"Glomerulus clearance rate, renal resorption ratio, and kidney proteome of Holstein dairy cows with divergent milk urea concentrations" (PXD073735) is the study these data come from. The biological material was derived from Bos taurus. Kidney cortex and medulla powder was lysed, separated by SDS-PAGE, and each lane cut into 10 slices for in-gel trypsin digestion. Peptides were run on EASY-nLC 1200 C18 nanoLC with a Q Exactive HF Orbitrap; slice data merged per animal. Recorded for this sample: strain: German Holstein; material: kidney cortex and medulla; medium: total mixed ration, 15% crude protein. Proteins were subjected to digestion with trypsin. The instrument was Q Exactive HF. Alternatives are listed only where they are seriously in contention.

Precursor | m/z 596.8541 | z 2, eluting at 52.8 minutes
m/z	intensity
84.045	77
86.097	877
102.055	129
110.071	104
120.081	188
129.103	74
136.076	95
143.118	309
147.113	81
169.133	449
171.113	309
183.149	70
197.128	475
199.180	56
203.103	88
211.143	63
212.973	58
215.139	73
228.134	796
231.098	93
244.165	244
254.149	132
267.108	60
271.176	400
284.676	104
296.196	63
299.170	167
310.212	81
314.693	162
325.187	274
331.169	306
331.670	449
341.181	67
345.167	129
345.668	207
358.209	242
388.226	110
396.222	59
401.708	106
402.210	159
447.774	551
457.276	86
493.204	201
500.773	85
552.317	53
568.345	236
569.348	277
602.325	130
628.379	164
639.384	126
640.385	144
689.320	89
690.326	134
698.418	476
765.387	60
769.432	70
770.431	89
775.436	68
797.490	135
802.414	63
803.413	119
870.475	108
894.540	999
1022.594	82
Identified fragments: y1 at 147.113; y2 at 244.165; y4 at 358.209; y5 at 457.276; y8 at 698.418; y9 at 797.490; y10 at 894.540; y10++ at 447.774; y12 at 1022.594; y13++ at 568.345; b2 at 171.113; b3 at 228.134; b4 at 299.170; b5 at 396.222; b7 at 552.317; y1-H2O at 129.103; y4-NH3 at 341.181; a2 at 143.118; a4 at 271.176; internal PV-CO at 169.133; internal PV at 197.128; internal PVG at 254.149; internal GAPV at 325.187; immonium L/I at 86.097
Best candidate: GLGAPVGALVGGPK 99%
PTMs: none
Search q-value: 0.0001
From protein: Threonine aldolase 1 (THA1, F1MVX8)
Residues: 272-285
Taxon: Bos taurus
Order taken from the database: A8-L9